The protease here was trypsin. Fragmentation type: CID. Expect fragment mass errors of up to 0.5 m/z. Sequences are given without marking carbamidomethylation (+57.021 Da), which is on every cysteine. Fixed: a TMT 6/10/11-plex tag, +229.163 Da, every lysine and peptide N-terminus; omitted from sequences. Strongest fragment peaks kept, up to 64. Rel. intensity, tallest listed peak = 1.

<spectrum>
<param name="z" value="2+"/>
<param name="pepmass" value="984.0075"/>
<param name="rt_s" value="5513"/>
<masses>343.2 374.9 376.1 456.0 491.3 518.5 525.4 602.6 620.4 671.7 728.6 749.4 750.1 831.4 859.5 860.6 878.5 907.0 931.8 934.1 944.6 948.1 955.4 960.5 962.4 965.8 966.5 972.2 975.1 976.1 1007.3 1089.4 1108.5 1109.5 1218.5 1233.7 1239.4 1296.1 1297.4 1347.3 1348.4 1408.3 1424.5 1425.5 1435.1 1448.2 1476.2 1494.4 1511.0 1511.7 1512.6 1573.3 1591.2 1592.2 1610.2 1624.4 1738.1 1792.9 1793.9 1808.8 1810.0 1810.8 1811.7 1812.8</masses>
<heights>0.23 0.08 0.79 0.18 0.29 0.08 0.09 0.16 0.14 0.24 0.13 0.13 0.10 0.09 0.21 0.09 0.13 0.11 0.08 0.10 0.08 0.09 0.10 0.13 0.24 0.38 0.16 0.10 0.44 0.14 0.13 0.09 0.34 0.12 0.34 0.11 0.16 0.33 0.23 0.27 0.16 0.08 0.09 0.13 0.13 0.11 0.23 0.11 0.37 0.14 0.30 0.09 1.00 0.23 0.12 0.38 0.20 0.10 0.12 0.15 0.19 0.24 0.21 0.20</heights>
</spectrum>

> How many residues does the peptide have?
13 residues.

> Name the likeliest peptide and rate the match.
LLSQGMTEEEEDK
Estimated probability: 99%

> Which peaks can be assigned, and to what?
376.1 [y1], 975.1 [prec-H2O(2+)], 1624.4 [y12], 1218.5 [b9], 1108.5 [y7], 1296.1 [y9], 491.3 [y2], 343.2 [b1], 859.5 [b6], 456.0 [b2], 1239.4 [y8], 620.4 [y3 or y8(2+)], 960.5 [b7], 749.4 [y4], 878.5 [y5], 1007.3 [y6], 728.6 [b5], 1109.5 [y7 iso1], 1424.5 [y10], 860.6 [b6 iso1], 525.4 [b3-H2O], 831.4 [a6], 1089.4 [b8]

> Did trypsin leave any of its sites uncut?
Zero missed sites.